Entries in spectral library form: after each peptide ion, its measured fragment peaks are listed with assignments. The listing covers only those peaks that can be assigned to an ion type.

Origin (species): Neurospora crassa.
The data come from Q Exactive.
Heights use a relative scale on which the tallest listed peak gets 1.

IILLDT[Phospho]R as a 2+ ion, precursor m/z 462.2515
112.0875;0.16 (imm R-NH3)
158.0923;0.14 (y1-NH3)
175.1193;0.63 (y1)
199.1808;1.00 (a2)
227.1760;0.28 (b2)
373.1841;0.24 (y3-H3PO4)
486.2684;0.32 (y4-H3PO4)
599.3519;0.97 (y5-H3PO4)
Confidence: 0.98